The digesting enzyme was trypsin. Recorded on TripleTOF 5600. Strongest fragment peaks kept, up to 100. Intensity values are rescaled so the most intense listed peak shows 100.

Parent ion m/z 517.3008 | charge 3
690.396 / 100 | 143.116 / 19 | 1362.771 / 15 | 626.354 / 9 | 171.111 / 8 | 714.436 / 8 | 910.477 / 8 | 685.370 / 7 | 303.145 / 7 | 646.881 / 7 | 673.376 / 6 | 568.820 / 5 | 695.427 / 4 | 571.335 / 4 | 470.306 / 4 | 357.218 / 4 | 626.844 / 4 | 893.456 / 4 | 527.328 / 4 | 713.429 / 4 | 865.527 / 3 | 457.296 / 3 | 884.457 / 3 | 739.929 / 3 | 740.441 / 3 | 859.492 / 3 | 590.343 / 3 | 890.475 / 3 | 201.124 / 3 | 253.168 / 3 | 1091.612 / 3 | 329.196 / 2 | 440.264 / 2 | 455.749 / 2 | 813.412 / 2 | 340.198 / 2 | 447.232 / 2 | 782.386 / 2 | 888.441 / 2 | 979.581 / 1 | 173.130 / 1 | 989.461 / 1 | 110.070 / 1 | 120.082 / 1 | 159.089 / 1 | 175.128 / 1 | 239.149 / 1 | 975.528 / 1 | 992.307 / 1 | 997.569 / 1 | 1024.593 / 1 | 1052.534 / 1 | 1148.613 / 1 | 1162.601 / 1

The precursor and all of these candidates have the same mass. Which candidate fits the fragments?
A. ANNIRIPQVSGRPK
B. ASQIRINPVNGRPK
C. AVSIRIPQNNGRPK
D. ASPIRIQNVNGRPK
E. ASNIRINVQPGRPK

AVSIRIPQNNGRPK, listed as C.

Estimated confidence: 99%
Fragment annotation: 143.116 a2, 171.111 b2, 173.130 int(SI-CO), 201.124 int(SI), 440.264 y4-NH3, 447.232 y8-NH3++, 455.749 y8++, 457.296 y4, 470.306 int(SIRI), 527.328 b5, 571.335 y5, 590.343 y10++, 646.881 y11++, 685.370 y6, 690.396 y12++, 739.929 y13++, 865.527 b8, 893.456 y8-NH3, 910.477 y8, 979.581 b9, 1362.771 y12-NH3